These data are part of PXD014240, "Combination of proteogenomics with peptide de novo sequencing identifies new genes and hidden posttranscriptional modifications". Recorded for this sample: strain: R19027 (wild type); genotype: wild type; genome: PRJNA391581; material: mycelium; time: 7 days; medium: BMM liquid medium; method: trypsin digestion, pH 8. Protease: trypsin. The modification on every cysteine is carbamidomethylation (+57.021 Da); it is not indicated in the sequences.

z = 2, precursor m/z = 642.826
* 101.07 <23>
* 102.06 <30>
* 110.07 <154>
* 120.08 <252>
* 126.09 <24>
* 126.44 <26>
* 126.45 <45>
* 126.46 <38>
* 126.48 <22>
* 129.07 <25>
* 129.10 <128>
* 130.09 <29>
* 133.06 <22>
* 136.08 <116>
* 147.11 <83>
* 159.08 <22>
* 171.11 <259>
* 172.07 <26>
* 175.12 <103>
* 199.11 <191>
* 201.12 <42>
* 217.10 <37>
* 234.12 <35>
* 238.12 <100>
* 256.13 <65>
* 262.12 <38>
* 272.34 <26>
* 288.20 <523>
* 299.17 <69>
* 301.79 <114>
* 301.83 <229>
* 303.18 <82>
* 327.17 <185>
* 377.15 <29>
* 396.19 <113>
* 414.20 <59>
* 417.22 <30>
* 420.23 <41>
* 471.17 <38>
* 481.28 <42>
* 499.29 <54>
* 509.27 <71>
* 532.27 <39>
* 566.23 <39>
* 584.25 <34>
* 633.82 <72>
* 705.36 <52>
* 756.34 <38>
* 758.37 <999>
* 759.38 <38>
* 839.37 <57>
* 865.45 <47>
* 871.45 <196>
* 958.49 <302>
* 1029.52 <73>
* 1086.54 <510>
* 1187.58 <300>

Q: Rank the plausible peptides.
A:
1) PTGASLPEEDIR (prob. 99%)

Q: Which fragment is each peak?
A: y6 (758.37), y2 (288.20), y10 (1086.54), y8 (958.49), y11 (1187.58), a2 (171.11), y7 (871.45), b2 (199.11), b4 (327.17), b5-H2O (396.19), y1 (175.12), b3-H2O (238.12), y9 (1029.52), precursor-H2O++ (633.82), b6-H2O (509.27), a4 (299.17), b3 (256.13), b5 (414.20), internal-SL (201.12), y4 (532.27), internal-PEED (471.17), imm. E (102.06), internal-GA (129.07), internal-GA-CO (101.07), internal-TG (159.08)

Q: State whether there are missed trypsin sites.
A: None present.

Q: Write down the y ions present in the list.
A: y1, y2, y4, y6, y7, y8, y9, y10 and y11.

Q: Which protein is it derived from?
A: Glutamate pyruvate transaminase (SMACR_06144, A0A8S8ZJI5), residues 236 to 247.